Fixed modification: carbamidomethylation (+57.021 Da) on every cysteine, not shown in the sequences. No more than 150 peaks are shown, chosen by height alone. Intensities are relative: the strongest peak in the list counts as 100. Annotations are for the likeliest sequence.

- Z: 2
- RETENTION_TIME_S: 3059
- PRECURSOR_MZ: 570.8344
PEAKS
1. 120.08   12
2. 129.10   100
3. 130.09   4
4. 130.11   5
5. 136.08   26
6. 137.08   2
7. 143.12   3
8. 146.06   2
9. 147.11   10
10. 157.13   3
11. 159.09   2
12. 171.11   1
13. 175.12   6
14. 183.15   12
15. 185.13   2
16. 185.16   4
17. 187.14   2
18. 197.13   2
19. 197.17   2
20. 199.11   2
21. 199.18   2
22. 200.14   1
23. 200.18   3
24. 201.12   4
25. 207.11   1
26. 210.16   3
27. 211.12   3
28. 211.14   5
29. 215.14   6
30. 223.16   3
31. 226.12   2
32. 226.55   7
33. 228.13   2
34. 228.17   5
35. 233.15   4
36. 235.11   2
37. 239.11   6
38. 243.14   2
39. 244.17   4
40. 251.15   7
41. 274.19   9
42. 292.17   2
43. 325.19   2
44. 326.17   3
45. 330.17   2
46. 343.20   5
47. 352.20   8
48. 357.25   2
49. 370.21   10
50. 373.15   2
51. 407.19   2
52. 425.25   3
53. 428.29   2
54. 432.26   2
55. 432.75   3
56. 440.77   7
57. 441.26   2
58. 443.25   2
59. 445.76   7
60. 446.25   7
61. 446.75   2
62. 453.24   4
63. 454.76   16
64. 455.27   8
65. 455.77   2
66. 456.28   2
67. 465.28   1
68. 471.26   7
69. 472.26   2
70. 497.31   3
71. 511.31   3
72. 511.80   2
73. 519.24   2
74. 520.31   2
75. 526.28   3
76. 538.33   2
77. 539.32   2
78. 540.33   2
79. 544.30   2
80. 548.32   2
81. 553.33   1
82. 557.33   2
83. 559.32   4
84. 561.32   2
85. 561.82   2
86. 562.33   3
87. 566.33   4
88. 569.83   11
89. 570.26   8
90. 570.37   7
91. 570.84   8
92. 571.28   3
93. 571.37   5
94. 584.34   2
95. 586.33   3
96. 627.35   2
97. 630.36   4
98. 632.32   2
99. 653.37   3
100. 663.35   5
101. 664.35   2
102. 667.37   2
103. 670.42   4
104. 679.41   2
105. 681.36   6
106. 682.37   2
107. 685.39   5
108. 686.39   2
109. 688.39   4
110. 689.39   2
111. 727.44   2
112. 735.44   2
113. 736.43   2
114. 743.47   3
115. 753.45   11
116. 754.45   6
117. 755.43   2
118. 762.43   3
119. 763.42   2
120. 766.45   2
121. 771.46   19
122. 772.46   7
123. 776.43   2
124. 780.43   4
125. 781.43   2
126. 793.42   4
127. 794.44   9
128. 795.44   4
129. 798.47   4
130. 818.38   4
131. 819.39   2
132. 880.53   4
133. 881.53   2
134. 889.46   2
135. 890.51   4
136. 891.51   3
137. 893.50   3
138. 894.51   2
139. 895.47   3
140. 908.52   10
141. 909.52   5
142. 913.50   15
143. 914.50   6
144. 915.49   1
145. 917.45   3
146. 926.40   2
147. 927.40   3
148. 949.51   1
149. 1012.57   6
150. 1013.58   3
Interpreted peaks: 233.15: y2 +LT | 370.21: y3 +H | 471.26: y4 +T | 584.34: y5 +I | 685.39: y6 +T | 798.47: y7 +L | 913.50: y8 +D | 1012.57: y9 +V | 228.17: b2 +KV | 343.20: b3 +D | 456.28: b4 +L | 557.33: b5 +T | 670.42: b6 +I | 771.46: b7 +T | 908.52: b8 +H | 454.76: b8 2+ | 511.31: b9 2+ +L | 215.14: y2-H2O | 352.20: y3-H2O | 453.24: y4-H2O | 566.33: y5-H2O | 210.16: b2-H2O | 211.14: b2-NH3 | 325.19: b3-H2O | 326.17: b3-NH3 | 539.32: b5-H2O | 753.45: b7-H2O | 890.51: b8-H2O | 445.76: b8-H2O 2+ | 446.25: b8-NH3 2+ | 200.18: a2 | 428.29: a4 | 561.82: p-H2O 2+ | 570.84: p 2+ | 330.17: int(DLT) | 443.25: int(DLTI) | 465.28: int(ITHL) | 446.75: b8-NH3 2+ iso1 | 455.27: b8 2+ iso1 | 455.77: b8 2+ iso2 | 472.26: y4 iso1 | 686.39: y6 iso1 | 754.45: b7-H2O iso1 | 772.46: b7 iso1 | 891.51: b8-H2O iso1 | 909.52: b8 iso1 | 914.50: y8 iso1 | 1013.58: y9 iso1
Candidates, best first:
1. KVDLTITHLT | 99%
PTMs: none
Theoretical neutral mass: 1139.6550 Da
Precursor error: -0.7 ppm
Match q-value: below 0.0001
Source protein: Actin-like ATPase involved in cell division (Ferpe_0455, H9UAQ1)
Position in protein: 174-183
Protein's organism: Fervidobacterium pennivorans
Neutral mass: 1139.654 Da
Order not shown by the fragments: none

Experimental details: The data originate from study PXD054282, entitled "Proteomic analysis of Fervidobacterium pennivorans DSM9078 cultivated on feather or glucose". The sample originates from Fervidobacterium pennivorans DSM 9078. The sample: strain: DSM 9078; genome: CP003260. The proteins were cleaved with trypsin. Instrument of acquisition: Orbitrap Exploris 480.